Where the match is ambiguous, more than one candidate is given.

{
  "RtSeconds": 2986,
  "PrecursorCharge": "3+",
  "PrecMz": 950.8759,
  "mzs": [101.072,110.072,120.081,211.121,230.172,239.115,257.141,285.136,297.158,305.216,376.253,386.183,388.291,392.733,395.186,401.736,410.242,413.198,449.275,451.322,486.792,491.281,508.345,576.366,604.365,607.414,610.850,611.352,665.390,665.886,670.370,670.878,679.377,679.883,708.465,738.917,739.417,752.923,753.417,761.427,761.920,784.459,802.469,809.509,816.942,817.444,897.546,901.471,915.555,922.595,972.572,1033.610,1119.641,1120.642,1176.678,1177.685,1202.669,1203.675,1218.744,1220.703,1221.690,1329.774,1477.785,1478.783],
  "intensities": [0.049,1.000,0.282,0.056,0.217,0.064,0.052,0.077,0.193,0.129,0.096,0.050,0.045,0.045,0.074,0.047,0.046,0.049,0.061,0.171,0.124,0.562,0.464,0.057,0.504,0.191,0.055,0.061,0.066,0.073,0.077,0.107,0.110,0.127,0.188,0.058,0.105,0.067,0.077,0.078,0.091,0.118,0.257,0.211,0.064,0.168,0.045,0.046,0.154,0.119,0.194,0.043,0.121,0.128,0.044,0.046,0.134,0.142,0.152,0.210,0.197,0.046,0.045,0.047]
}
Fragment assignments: {"imm Q": 101.07, "imm H": 110.07, "imm F": 120.08, "internal TH-CO": 211.12, "internal TH": 239.12, "internal HF-CO": 257.14, "internal HF": 285.14, "internal QPA": 297.16, "whole tag": 305.22, "b1": 376.25, "internal FTH": 386.18, "internal PAQL": 410.24, "internal HFQ": 413.20, "y1": 451.32, "b2": 491.28, "y2": 508.35, "a3": 576.37, "b3": 604.37, "y3": 607.41, "y10-NH3^2+": 665.39, "y10-NH3^2+ isotope": 665.89, "b10-H2O^2+": 670.37, "b10-H2O^2+ isotope": 670.88, "b10^2+": 679.38, "b10^2+ isotope": 679.88, "y4": 708.47, "b5-H2O": 784.46, "b5": 802.47, "y5": 809.51, "b12^2+": 816.94, "b6-H2O": 897.55, "b6": 915.56, "y6": 922.60, "b7": 972.57, "b8": 1119.64, "b8 isotope": 1120.64, "y9": 1218.74, "y10-NH3": 1329.77}
Top hit: (tmtpro)-ADLPTLGFTHFQPAQLTTVGK(tmtpro)
Probability correct: 0.99
Modifications: a TMTpro tag on the N-terminus and a TMTpro tag on K21; Mass error: +4.3 ppm; Bond coverage: 15 of 20; Source protein: Adenylosuccinate lyase (Adsl, P54822); Protein positions: 150-170; Protein's organism: Mus musculus; Precursor neutral mass: 2849.606 Da; Stretches of unproven order: P4-T5, T9-H10, F11-Q12, P13-Q15

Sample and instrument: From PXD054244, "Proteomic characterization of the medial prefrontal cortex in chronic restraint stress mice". The sample was obtained from Mus musculus. Conditions of this sample: material: medial prefrontal cortex. Proteolysis was carried out with trypsin. Which instrument? Orbitrap Fusion Lumos.